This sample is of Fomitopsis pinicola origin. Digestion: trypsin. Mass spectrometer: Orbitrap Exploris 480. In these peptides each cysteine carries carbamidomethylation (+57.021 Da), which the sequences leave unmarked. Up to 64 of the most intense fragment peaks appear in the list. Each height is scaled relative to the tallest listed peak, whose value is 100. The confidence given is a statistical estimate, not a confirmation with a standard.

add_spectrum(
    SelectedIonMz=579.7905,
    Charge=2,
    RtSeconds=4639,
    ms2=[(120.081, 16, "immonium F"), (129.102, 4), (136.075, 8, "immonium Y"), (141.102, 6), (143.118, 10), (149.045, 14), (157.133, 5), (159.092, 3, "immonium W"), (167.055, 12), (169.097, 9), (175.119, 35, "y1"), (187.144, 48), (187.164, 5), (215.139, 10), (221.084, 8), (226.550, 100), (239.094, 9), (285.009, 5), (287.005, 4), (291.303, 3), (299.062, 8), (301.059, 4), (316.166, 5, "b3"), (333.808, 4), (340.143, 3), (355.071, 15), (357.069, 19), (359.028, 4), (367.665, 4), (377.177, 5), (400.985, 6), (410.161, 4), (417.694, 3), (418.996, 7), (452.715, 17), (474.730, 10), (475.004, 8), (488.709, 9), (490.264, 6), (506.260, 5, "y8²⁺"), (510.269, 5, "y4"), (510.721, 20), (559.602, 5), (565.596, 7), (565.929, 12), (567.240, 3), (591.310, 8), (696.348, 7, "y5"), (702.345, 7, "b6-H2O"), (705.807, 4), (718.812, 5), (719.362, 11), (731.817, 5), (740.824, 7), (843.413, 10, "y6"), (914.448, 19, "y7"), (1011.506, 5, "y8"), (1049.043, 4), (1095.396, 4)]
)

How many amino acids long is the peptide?
Its length is 9 residues.

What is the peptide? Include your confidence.
FPAFWATYR
Certainty: secure, 99%

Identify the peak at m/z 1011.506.
The peak at m/z 1011.506 is assigned to y8, which represents the last 8 residues (PAFWATYR), charge 1+.

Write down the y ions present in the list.
y1, y4, y5, y6, y7 and y8.

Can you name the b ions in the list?
b3.